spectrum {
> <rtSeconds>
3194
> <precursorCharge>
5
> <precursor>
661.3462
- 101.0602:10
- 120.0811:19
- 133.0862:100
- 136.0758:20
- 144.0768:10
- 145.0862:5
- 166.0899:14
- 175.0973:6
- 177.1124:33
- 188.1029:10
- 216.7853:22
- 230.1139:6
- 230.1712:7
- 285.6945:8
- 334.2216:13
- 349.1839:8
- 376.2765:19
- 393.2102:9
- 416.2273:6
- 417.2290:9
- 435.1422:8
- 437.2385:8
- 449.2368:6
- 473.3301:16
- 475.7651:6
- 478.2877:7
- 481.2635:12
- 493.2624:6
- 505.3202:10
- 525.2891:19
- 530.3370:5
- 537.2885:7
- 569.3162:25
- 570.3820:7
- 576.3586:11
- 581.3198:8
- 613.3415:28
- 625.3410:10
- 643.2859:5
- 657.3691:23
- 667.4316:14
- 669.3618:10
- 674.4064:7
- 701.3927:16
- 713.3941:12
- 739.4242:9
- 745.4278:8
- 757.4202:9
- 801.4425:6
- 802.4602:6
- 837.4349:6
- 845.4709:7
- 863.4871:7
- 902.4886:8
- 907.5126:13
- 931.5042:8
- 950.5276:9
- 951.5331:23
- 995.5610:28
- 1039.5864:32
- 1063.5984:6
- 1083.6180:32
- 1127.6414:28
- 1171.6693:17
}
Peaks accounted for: immonium F (120.08), immonium Y (136.08), cleaved tag (230.17), y3++ (285.69), y4++ (334.22), y1 (376.28), y2 (473.33), b2 (478.29), y3 (570.38), y4 (667.43), b4 (674.41), b5 (802.46), b6 (931.50)
Best hit: [TMT6plex]-TFPVQEYFLEDC[Carbamidomethyl]IQM[Oxidation]TQFIPPPK[TMT6plex] (prob. 90%)
Modifications: a TMT 6/10/11-plex tag on the N-terminus, carbamidomethylation on C12, oxidation on M15 and a TMT 6/10/11-plex tag on K23
Elemental formula: C148[13C]8H234N30[15N]2O42S2
Monoisotopic mass: 3301.6809 Da
Precursor mass error: +4.2 ppm
Explained intensity: 17%
Backbone bonds with an ion: 8 of 22
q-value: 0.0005
Source protein: ATP-dependent RNA helicase A (Dhx9, A0A8I6ABZ7)
Residues: 570-592
Taxon: Rattus norvegicus
Order taken from the database: T1-F2, P3-V4, Y7-I19

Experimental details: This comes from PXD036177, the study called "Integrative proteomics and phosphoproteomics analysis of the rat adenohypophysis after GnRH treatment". The sample comes from Rattus norvegicus. Sample conditions: material: adenohypophysis; multiplexed conditions: negative control and GnRH (gonadorelin) treated. For digestion, trypsin was used. The instrument was Q Exactive HF, and the fragmentation method was HCD.